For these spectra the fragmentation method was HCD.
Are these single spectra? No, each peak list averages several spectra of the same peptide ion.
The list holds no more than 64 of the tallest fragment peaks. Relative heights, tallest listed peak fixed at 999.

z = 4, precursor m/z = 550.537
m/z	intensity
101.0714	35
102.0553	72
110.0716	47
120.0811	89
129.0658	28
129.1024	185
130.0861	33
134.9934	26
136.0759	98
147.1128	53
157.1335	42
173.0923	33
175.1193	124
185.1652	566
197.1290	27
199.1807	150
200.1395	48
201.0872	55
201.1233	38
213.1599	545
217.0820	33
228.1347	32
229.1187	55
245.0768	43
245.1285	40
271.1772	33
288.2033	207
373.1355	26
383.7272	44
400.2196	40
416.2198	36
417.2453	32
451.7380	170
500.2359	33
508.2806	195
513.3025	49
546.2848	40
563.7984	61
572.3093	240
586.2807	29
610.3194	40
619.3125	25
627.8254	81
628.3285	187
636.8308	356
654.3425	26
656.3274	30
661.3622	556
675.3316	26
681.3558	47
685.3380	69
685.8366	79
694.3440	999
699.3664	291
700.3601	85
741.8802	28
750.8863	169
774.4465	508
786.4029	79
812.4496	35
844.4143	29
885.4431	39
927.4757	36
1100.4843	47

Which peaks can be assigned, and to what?
| m/z | ion |
|---|---|
| 175.1193 | y1 |
| 288.2033 | y2 |
| 417.2453 | y3 |
| 546.2848 | y4 |
| 675.3316 | y5 |
| 416.2198 | y6²⁺ |
| 451.7380 | y7²⁺ |
| 508.2806 | y8²⁺ |
| 572.3093 | y9²⁺ |
| 636.8308 | y10²⁺ |
| 694.3440 | y11²⁺ |
| 750.8863 | y12²⁺ |
| 786.4029 | y13²⁺ |
| 200.1395 | b2 |
| 271.1772 | b3 |
| 400.2196 | b4 |
| 513.3025 | b5 |
| 628.3285 | b6 |
| 699.3664 | b7 |
| 812.4496 | b8 |
| 927.4757 | b9 |
| 885.4431 | y7-NH3 |
| 563.7984 | y9-NH3²⁺ |
| 627.8254 | y10-H2O²⁺ |
| 685.3380 | y11-H2O²⁺ |
| 685.8366 | y11-NH3²⁺ |
| 741.8802 | y12-H2O²⁺ |
| 610.3194 | b6-H2O |
| 681.3558 | b7-H2O |
| 173.0923 | internal AE-CO |
| 201.0872 | internal AE |
| 201.1233 | internal LD-CO |
| 217.0820 | internal DE-CO |
| 229.1187 | internal LD |
| 245.0768 | internal DE |
| 373.1355 | internal DEQ |
| 101.0714 | Q immonium |
| 102.0553 | E immonium |
| 700.3601 | b7 13C |

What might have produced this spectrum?
AKAELDALDEQIAREEELR, confident